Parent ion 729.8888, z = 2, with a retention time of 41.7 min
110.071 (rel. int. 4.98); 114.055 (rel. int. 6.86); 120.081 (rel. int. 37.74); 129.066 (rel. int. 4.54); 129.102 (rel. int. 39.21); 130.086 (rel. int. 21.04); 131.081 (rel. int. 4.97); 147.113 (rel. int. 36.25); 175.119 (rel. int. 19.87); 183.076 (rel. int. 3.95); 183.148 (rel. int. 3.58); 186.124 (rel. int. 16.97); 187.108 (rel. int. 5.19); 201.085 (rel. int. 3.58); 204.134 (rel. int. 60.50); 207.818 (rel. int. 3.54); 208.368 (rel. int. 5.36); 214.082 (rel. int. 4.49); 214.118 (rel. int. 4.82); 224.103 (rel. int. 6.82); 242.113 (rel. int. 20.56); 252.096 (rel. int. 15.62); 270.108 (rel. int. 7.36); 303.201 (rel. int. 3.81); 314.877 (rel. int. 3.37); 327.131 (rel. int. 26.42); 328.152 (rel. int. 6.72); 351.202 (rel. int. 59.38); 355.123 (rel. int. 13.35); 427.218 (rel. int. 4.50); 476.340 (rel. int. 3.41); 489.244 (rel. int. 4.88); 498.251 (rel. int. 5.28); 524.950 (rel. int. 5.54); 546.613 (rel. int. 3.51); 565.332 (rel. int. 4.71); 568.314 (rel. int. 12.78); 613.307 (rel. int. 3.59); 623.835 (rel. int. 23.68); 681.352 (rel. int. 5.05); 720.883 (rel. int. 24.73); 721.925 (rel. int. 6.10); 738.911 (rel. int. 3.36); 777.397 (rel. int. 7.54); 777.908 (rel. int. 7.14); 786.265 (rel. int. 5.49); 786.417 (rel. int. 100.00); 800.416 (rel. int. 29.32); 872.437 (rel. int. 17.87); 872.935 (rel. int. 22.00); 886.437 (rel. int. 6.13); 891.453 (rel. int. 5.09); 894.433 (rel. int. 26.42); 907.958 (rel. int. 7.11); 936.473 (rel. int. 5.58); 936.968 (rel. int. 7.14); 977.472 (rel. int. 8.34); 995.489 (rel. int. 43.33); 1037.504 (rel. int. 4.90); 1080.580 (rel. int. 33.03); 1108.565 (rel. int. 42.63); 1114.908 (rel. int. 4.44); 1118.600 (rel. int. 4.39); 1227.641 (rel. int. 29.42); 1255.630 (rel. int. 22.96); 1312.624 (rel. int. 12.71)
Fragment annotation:
147.113 → y1+ +K
204.134 → y2+ +G
351.202 → y3+ +F
565.332 → y5+ +TI
891.453 → y9+
1118.600 → y11+ +AR
114.055 → b1+ +[Acetyl]-A
242.113 → b2+ +Q
568.314 → b5+ +VAR
894.433 → b9+
995.489 → b10+ +T
498.251 → b10++
1108.565 → b11+ +I
1255.630 → b12+ +F
129.102 → y1-H2O+
130.086 → y1-NH3+
186.124 → y2-H2O+
187.108 → y2-NH3+
224.103 → b2-H2O+
977.472 → b10-H2O+
489.244 → b10-H2O++
214.118 → a2+
1080.580 → a11+
1227.641 → a12+
720.883 → parent-H2O++
327.131 → internal PGGD
120.081 → imm F
Best hit: [Acetyl]-AQVARPGGDTIFGK - good, 90%
PTMs: acetylation on the N-terminus
Formula: C64H103N19O20
Calculated monoisotopic mass: 1457.7627 Da
Mass error: +0.3 ppm
Matched intensity: 60%
Protein match: Adenosine 5'-monophosphoramidase HINT1 (HINT1, P49773)
Organism: Homo sapiens
Residues whose order the peaks leave open: A4-R5, P6-D9

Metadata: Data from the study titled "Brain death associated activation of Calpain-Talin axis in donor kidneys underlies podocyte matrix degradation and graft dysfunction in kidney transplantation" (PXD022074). The biological source of the sample is Homo sapiens. Conditions of this sample: run type: fraction series; material: kidney cortex biopsy, pooled; fraction: gel slice 23. The protease used was trypsin. Data acquired on Q Exactive HF.